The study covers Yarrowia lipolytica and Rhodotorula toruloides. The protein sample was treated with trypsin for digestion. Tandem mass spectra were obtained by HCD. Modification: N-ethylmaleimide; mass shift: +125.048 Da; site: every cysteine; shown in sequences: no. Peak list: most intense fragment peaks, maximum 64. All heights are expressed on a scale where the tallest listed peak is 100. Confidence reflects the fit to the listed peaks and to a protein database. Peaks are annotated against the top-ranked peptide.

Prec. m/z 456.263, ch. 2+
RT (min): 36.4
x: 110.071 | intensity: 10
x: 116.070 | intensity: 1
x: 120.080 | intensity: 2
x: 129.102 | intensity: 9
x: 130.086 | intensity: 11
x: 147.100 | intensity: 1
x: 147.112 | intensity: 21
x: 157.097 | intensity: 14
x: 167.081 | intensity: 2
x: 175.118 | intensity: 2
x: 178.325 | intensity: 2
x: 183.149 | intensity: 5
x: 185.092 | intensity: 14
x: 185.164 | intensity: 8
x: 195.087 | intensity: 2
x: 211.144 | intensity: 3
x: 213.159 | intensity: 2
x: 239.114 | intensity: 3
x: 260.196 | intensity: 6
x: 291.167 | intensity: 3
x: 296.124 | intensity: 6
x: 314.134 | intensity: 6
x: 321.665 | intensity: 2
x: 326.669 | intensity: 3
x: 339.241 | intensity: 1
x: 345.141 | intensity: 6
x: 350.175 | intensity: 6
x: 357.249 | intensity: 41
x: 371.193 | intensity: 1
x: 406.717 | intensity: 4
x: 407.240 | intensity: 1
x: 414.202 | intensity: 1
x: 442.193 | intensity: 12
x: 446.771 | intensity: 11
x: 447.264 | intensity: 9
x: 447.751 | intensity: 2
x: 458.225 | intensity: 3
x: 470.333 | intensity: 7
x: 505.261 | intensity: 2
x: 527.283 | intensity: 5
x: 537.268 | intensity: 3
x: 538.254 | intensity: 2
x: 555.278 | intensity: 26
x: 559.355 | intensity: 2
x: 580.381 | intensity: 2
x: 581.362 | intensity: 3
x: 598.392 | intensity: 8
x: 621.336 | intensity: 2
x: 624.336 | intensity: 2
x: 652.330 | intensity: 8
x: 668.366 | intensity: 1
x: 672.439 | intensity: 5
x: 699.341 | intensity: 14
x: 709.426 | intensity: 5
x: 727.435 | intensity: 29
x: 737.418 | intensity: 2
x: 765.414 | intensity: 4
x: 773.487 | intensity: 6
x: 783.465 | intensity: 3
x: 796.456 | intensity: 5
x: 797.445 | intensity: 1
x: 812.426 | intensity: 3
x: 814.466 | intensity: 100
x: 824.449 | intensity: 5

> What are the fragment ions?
{"147.112": "y1 +K", "260.196": "y2 +I", "357.249": "y3 +P", "470.333": "y4 +L", "598.392": "y5 +Q", "727.435": "y6 +E", "814.466": "y7 +S", "185.092": "b2 +PS", "314.134": "b3 +E", "442.193": "b4 +Q", "555.278": "b5 +L", "652.330": "b6 +P", "765.414": "b7 +I", "129.102": "y1-H2O", "130.086": "y1-NH3", "339.241": "y3-H2O", "581.362": "y5-NH3", "709.426": "y6-H2O", "796.456": "y7-H2O", "797.445": "y7-NH3", "167.081": "b2-H2O", "296.124": "b3-H2O", "537.268": "b5-H2O", "538.254": "b5-NH3", "157.097": "a2", "527.283": "a5", "624.336": "a6", "737.418": "a7", "447.751": "precursor-NH3(2+)", "183.149": "internal-LP-CO", "211.144": "internal-LP", "345.141": "internal-SEQ", "371.193": "internal-EQL", "458.225": "internal-SEQL"}

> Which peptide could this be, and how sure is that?
PSEQLPIK
How sure: 0.99

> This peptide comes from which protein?
serine--tRNA ligase (RHTO0S_05e07316g, A0A061B197, Rhodotorula toruloides), residues 280 to 287 (not unique: other genes encoding it, 2).

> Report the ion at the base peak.
m/z 814.466 is identified as y7, representing the last 7 residues (SEQLPIK), charge 1+.

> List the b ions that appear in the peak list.
b2, b3, b4, b5, b6 and b7.